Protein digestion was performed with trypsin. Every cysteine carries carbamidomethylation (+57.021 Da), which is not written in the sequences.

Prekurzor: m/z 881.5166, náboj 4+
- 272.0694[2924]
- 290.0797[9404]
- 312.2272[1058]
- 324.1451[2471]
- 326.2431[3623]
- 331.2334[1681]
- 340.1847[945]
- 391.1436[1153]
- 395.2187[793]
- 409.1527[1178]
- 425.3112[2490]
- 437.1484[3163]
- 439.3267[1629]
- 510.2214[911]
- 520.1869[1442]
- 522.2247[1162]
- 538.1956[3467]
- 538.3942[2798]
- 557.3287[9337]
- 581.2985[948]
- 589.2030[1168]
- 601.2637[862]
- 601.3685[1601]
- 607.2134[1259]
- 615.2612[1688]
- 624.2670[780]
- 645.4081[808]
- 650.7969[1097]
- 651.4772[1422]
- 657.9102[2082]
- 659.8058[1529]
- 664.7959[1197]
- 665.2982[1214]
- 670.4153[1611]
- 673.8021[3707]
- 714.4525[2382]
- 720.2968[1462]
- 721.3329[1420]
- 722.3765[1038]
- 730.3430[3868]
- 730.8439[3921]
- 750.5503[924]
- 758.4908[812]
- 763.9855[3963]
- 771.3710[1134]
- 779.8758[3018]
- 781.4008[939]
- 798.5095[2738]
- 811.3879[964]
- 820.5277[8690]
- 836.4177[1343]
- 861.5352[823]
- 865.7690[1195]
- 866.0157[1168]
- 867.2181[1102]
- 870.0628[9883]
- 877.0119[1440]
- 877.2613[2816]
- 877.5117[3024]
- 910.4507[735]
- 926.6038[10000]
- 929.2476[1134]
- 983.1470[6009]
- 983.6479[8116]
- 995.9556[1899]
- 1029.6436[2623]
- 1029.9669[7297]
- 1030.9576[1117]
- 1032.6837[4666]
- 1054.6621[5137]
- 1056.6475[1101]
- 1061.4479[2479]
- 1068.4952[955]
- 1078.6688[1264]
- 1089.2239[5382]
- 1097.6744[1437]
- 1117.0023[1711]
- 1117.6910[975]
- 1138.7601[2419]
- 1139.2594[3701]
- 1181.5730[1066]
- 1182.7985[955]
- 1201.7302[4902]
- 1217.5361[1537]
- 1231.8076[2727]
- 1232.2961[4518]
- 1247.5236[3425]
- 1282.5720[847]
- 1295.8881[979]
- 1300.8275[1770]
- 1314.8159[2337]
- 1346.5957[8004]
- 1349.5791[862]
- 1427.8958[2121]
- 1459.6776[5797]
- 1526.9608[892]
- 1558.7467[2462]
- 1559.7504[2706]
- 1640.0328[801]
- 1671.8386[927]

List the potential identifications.
(ac)-M(ox)GGFTSVWHWVIVLLVIVLLFGAKKIPELAK
ID confidence: 95%

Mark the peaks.
y3 at 331.2334; y5 at 557.3287; y6 at 670.4153; y7 at 798.5095; y8 at 926.6038; y10 at 1054.6621; y11 at 1201.7302; y11++ at 601.3685; y12 at 1314.8159; y12++ at 657.9102; y13 at 1427.8958; y13++ at 714.4525; y14 at 1526.9608; y14++ at 763.9855; y15 at 1640.0328; y15++ at 820.5277; y16++ at 870.0628; y18++ at 983.1470; y19++ at 1032.6837; y20++ at 1089.2239; y21++ at 1138.7601; y22++ at 1231.8076; y23+++ at 867.2181; y24+++ at 929.2476; b9 at 1061.4479; b10 at 1247.5236; b10++ at 624.2670; b11 at 1346.5957; b11++ at 673.8021; b12 at 1459.6776; b12++ at 730.3430; b13 at 1558.7467; b13++ at 779.8758; b14 at 1671.8386; b14++ at 836.4177; b7-H2O at 720.2968; b9-H2O++ at 522.2247; b10-H2O++ at 615.2612; b11-H2O++ at 664.7959; b12-H2O++ at 721.3329; precursor-H2O++++ at 877.0119; precursor-NH3++++ at 877.2613; VIV internal at 312.2272; WH internal at 324.1451; IVL internal at 326.2431; IPE internal at 340.1847; VIVL internal at 425.3112; IVLL internal at 439.3267; WHW internal at 510.2214; b11-H2O++ isotope at 665.2982; b12++ isotope at 730.8439; precursor-NH3++++ isotope at 877.5117; y18++ isotope at 983.6479; y21++ isotope at 1139.2594; b13 isotope at 1559.7504

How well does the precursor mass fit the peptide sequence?
The calculated m/z comes out at 881.5133, for an error of +3.8 ppm.

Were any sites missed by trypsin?
Yes; the enzyme missed 2, after K24 and K25.

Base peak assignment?
m/z 926.6038, ion y8, the last 8 residues (KKIPELAK), charge 1+.